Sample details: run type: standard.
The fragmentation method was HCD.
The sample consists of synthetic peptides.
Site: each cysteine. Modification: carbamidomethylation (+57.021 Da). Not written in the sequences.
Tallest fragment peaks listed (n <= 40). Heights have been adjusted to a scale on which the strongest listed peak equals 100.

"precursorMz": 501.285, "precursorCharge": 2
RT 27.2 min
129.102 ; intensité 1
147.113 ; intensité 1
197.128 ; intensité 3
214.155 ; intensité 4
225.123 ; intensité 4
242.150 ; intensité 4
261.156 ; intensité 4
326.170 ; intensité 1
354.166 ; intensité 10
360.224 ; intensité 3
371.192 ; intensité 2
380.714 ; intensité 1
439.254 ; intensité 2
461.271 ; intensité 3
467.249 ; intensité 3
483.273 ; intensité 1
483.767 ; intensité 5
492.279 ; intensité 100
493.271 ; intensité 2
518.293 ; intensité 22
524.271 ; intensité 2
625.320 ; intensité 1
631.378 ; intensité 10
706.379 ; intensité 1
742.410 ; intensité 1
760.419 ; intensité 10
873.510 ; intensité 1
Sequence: QLELGTVNK, secure, 99%
Matched intensity: 92%; Bond coverage: 8 of 8; Stretches of unproven order: none
Peak assignments: 147.11 is y1 +K | 261.16 is y2 +N | 360.22 is y3 +V | 461.27 is y4 +T | 518.29 is y5 +G | 631.38 is y6 +L | 760.42 is y7 +E | 380.71 is y7++ | 873.51 is y8 +L | 242.15 is b2 +QL | 371.19 is b3 +E | 129.10 is y1-H2O | 742.41 is y7-H2O | 225.12 is b2-NH3 | 354.17 is b3-NH3 | 467.25 is b4-NH3 | 524.27 is b5-NH3 | 625.32 is b6-NH3 | 214.16 is a2 | 492.28 is prec-H2O++